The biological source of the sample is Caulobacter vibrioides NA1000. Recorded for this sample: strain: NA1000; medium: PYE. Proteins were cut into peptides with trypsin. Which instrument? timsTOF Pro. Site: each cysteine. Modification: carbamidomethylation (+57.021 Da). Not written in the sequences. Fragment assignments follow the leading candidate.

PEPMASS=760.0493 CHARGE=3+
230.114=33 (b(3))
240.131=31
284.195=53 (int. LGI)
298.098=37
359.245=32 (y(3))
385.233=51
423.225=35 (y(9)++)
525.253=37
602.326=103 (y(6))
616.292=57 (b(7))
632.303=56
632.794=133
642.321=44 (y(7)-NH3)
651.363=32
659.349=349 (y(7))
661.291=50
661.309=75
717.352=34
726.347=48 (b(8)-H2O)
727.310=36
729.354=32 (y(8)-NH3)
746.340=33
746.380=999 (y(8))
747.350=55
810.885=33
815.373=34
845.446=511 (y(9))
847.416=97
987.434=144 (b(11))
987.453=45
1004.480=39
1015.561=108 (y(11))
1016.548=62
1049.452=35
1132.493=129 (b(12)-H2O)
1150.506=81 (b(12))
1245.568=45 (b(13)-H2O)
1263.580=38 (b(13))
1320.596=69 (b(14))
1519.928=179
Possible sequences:
#1 TAGTVGEQADGYLGIVSGGDAALR - probable, 90%
Mods: none
Formula: C96H156N28O36
Monoisotopic mass: 2277.1237 Da
Precursor error: +1.0 ppm
Matched intensity: 71%
Bonds covered: 11 of 23
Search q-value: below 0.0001
From protein: DUF1318 domain-containing protein (CCNA_03667, A0A0H3CDZ2)
Species: Caulobacter vibrioides
Neutral mass: 2277.126 Da
Residues the ladder does not order: T1-G3, T4-E7, Q8-G11, G19-A21, A22-R24